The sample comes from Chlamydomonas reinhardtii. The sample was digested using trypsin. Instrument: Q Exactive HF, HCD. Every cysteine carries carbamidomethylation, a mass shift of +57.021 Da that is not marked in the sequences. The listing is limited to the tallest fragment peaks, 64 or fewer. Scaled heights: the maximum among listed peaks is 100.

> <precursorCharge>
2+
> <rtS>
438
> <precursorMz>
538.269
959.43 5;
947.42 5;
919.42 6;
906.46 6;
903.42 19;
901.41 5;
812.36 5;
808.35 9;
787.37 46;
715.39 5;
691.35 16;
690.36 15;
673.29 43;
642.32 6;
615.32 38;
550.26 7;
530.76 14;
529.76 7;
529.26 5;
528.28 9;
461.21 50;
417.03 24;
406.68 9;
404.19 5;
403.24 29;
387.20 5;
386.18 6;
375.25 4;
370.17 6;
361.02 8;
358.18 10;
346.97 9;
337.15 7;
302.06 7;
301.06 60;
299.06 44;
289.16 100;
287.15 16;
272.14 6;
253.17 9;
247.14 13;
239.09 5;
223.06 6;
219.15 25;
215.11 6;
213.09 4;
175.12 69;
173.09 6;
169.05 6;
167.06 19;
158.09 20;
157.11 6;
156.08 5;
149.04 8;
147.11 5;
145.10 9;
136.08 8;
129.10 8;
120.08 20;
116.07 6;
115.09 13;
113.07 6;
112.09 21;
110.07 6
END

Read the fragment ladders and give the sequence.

The precursor, m/z 538.269 with charge state 2+, has neutral mass 1074.523 Da.

y ions: C-terminus first, starting mass water plus a proton (19.018):
y1 175.12: +156.10 = R
y? 289.16: +114.04 = a gap consistent with N, or G + G
y? 404.19: +115.03 = a gap consistent with D
y? 461.21: +57.02 = G
y? 673.29: +212.08 = perhaps D + P (order unknown)
Going from the last y ion to the whole peptide (MH+): 402.24 = an unread stretch

b ions read from the N-terminal end; the starting point is a proton (1.007):
b2 247.14: +246.13 = perhaps F + V (order unknown)
b3 403.24: +156.10 = R
b5 615.32: +212.08 = perhaps D + P (order unknown)
b7 787.37: +172.05 = perhaps D + G (order unknown)
b? 901.41: +114.04 = a gap consistent with N, or G + G
MH+ - H2O - last b ion: 156.11 = R

Result: [gap 246.13]R[gap 212.08]G[gap 115.03][gap 114.04]R, incomplete where a mass is shown.

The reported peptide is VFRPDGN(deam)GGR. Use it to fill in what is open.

VF accounts for the 246.13 gap (calc. 246.137).
PD accounts for the 212.08 gap (calc. 212.080).
N(deam) accounts for the 115.03 gap (calc. 115.027).
GG accounts for the 114.04 gap (calc. 114.043).
The whole peptide comes to 1074.521 Da, against 1074.523 measured.

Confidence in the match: 99%
Ion assignments:
289.16,y3
175.12,y1
461.21,y5
787.37,b7
673.29,y7
615.32,b5
403.24,b3
219.15,a2
112.09,R-NH3 immonium
158.09,y1-NH3
120.08,F immonium
247.14,b2
406.68,y8-NH3^2
337.15,y7^2
529.76,p-NH3^2
215.11,y2-NH3
272.14,y3-NH3
157.11,y1-H2O
386.18,y4-H2O
529.26,p-H2O^2
901.41,b9
812.36,y8-NH3
404.19,y4
959.43,y9-NH3
375.25,a3
213.09,int. PD